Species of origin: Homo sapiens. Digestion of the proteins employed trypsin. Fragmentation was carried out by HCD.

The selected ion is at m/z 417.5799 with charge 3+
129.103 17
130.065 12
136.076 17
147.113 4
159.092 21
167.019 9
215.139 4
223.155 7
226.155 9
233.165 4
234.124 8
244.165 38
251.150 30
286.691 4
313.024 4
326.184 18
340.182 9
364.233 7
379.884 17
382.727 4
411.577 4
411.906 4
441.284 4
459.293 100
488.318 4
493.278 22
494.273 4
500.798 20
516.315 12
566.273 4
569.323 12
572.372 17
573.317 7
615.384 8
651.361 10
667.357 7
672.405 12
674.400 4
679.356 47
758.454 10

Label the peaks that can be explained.
147.113 [y1 +K]; 244.165 [y2 +P]; 459.293 [y4 +SK]; 572.372 [y5 +I]; 286.691 [y5²⁺]; 758.454 [y6 +W]; 500.798 [y8²⁺ +IE]; 569.323 [y9²⁺ +H]; 379.884 [y9³⁺]; 251.150 [b2 +LH]; 364.233 [b3 +I]; 493.278 [b4 +E]; 679.356 [b5 +W]; 340.182 [b5²⁺]; 129.103 [y1-H2O]; 226.155 [y2-H2O]; 441.284 [y4-H2O]; 223.155 [a2]; 651.361 [a5]; 411.577 [prec-H2O³⁺]; 411.906 [prec-NH3³⁺]; 566.273 [internal-HIEW]; 159.092 [imm. W]

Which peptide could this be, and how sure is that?
LHIEWISKPK (confidence 99%)